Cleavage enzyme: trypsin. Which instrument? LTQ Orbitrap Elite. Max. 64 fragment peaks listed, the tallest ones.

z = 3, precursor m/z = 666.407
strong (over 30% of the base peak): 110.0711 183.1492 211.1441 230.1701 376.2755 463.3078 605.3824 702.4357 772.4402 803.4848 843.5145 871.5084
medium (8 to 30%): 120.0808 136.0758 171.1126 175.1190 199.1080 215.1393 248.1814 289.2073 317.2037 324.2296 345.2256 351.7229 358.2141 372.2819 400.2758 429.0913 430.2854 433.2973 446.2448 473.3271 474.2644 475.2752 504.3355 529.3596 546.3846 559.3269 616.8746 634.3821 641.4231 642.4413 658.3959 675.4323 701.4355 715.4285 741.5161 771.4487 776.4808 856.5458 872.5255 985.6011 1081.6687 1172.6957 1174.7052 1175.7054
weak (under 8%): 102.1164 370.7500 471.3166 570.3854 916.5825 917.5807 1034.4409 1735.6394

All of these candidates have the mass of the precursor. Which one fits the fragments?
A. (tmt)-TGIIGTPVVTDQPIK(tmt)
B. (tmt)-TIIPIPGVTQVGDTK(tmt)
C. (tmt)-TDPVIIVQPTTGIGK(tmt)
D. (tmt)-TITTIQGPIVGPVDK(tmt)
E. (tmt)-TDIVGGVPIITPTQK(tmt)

E, namely (tmt)-TDIVGGVPIITPTQK(tmt). b and y ions with a match: 1 for A, 1 for B, 5 for C, 2 for D and 13 for E.

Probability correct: 0.99
Fragment annotation:
y4: 702.4357
b7: 871.5084
b6: 772.4402
tag ion: 230.1701
y1: 376.2755
a7: 843.5145
y5: 803.4848
y3: 605.3824
y2: 504.3355
b4: 658.3959
b2: 446.2448
b3: 559.3269
y4(2+): 351.7229
b5: 715.4285
y13(2+): 776.4808
int(PII): 324.2296